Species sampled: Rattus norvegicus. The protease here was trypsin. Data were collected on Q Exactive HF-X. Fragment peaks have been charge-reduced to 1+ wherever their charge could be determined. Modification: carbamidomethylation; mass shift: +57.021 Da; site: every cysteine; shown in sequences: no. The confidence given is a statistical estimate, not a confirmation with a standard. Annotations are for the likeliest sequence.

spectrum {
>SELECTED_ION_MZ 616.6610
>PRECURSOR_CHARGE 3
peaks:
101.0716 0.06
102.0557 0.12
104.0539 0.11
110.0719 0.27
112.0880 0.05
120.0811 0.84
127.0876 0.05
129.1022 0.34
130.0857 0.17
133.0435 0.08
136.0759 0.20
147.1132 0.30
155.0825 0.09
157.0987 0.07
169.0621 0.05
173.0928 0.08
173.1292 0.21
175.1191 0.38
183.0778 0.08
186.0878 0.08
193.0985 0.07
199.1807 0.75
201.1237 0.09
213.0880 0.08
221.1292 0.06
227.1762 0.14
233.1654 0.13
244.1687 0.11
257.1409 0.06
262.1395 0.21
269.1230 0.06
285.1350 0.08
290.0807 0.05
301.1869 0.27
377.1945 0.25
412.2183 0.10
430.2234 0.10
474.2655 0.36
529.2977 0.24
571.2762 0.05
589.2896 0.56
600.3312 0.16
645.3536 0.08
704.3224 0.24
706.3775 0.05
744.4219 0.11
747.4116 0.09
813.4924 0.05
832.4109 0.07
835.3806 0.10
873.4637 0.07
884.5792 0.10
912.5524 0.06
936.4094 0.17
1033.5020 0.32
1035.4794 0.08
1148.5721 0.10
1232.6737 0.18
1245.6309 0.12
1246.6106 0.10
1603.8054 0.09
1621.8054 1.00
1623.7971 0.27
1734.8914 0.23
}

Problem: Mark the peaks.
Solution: 1621.8054: y(14) | 199.1807: a(2) | 589.2896: y(5) | 175.1191: y(1) | 474.2655: y(4) | 377.1945: int(GYR) | 704.3224: y(6) | 1734.8914: y(15) | 173.1292: int(VT-CO) | 136.0759: imm Y | 936.4094: y(8) | 227.1762: b(2) | 1245.6309: y(11) | 102.0557: imm E | 104.0539: imm M | 1148.5721: y(10) | 1603.8054: y(14)-H2O | 201.1237: int(VT) | 1035.4794: y(9) | 112.0880: imm R-NH3 | 813.4924: b(7) | 571.2762: y(5)-H2O

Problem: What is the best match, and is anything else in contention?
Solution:
1. LIGYRPLVTMDDAVER [0.99]

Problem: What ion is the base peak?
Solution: You are looking at y(14) at m/z 1621.8054, which corresponds to the last 14 residues (GYRPLVTMDDAVER), charge 1+.

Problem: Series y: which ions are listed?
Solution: y1, y4, y5, y6, y8, y9, y10, y11, y14 and y15.